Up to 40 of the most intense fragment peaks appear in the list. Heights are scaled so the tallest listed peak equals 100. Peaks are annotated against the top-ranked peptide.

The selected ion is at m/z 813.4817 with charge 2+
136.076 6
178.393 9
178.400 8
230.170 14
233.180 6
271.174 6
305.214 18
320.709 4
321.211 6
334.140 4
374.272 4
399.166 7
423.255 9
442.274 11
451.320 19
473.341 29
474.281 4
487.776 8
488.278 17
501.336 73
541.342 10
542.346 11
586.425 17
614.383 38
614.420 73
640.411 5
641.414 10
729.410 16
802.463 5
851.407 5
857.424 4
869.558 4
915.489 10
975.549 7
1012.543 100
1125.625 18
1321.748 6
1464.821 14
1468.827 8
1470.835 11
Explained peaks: 451.320 -> y1 +K[TMTpro], 614.383 -> y2 +Y, 729.410 -> y3 +D, 915.489 -> y4 +W, 1012.543 -> y5 +P, 1125.625 -> y6 +L, 501.336 -> b2 +[TMTpro]-PV, 614.420 -> b3 +L, 374.272 -> a1, 473.341 -> a2, 586.425 -> a3, 399.166 -> int(PWD), 136.076 -> immonium Y, 305.214 -> whole tag
Interpretation: [TMTpro]-PVLPWDYK[TMTpro] (prob. 99%)
Modified residues: a TMTpro tag on the N-terminus and a TMTpro tag on K8
Chemical formula: C67[13C]14H122N12[15N]4O18
Precursor mass error: +0.9 ppm
Source protein: Ino eighty subunit 4 (IES4, Q08561)
Protein's organism: Saccharomyces cerevisiae

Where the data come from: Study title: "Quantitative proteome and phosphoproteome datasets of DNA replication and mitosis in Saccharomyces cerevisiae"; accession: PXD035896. Sample source (organism): Saccharomyces cerevisiae. Cells harvested by centrifugation, rinsed with 20% TCA, digested, TMT-labelled and multiplexed; proteome and phosphopeptide-enriched fractions analysed on Orbitrap Fusion Lumos and Orbitrap Eclipse. The sample: strain: W303; material: cells; genotype: wild type; medium: YEPD (yeast extract, peptone, glucose); method: TMT isobaric labelling. The protein sample was treated with trypsin for digestion. For these spectra the fragmentation method was HCD.